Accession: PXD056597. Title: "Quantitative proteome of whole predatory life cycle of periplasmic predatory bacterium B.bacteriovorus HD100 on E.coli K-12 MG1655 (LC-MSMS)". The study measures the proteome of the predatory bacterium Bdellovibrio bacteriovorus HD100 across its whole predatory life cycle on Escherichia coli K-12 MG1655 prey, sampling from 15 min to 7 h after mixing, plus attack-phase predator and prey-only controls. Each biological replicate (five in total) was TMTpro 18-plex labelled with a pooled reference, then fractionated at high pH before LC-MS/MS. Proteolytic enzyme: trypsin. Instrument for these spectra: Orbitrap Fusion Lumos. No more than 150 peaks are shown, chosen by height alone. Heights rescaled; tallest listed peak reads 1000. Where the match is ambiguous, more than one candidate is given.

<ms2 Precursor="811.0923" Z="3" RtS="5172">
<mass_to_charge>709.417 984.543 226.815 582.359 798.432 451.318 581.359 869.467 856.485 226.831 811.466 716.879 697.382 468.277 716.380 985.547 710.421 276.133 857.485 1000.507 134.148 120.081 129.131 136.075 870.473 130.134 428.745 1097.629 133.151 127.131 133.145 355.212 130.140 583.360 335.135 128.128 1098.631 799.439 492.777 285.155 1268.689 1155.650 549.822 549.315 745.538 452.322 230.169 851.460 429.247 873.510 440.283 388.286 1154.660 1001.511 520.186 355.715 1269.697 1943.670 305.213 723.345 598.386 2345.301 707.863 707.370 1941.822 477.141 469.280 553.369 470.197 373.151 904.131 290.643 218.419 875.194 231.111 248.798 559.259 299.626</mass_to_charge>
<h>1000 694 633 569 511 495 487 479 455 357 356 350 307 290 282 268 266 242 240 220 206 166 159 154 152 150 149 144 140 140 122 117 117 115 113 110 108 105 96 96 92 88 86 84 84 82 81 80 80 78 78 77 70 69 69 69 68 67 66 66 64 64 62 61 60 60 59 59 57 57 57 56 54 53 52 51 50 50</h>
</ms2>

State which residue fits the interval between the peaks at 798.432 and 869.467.
gap=71.035; residue=alanine (A); residue mass=71.037

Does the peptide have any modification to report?
Yes, it carries a TMTpro tag on the N-terminus and a TMTpro tag on K15.

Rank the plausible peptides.
* (+304.21)-YIQFQIGNYMATDMK(+304.21) (almost certain)

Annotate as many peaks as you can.
  120.081 imm. F
  127.131 reporter
  128.128 reporter
  129.131 reporter
  130.134 reporter
  130.140 reporter
  133.145 reporter
  133.151 reporter
  134.148 reporter
  136.075 imm. Y
  276.133 int QF
  285.155 int IGN
  305.213 whole tag
  335.135 int GNY
  440.283 a1
  451.318 y1
  452.322 y1 13C
  468.277 b1
  469.280 b1 13C
  553.369 a2
  581.359 b2
  582.359 y2
  583.360 y2 13C
  697.382 y3
  709.417 b3
  710.421 b3 13C
  798.432 y4
  799.439 y4 13C
  851.460 y5-H2O
  856.485 b4
  857.485 b4 13C
  869.467 y5
  870.473 y5 13C
  984.543 b5
  985.547 b5 13C
  1000.507 y6
  1001.511 y6 13C
  1097.629 b6
  1098.631 b6 13C
  1268.689 b8
  1269.697 b8 13C

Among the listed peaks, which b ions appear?
b1, b2, b3, b4, b5, b6 and b8.

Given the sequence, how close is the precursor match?
We calculate m/z 811.0930, so the error is -0.9 ppm.